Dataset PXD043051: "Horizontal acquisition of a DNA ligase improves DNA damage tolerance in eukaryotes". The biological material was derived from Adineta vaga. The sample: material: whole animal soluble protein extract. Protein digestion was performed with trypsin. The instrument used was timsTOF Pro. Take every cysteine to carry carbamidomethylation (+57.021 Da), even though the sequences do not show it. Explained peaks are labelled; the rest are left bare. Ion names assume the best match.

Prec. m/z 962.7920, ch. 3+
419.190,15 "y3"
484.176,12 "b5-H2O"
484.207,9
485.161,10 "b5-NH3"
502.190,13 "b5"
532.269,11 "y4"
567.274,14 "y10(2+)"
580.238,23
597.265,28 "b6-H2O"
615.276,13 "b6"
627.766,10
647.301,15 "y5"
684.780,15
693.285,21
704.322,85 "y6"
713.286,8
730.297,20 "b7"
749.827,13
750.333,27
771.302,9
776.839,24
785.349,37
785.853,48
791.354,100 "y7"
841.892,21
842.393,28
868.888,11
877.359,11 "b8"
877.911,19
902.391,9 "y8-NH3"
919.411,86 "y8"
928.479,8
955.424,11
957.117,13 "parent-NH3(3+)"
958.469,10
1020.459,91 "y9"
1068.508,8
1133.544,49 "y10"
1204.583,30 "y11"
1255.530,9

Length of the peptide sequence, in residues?
Its length is 26 residues.

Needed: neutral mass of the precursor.
Evaluating 3 × (m/z − 1.00728) gives 2885.354 Da.

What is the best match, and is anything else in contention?
DNNGTIDFTEFMLAIALTQSGDLDER
Probability correct: 0.99

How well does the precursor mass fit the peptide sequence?
Calculated m/z 962.7869 implies an error of +5.3 ppm.

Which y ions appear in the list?
y3, y4, y5, y6, y7, y8, y9, y10 and y11.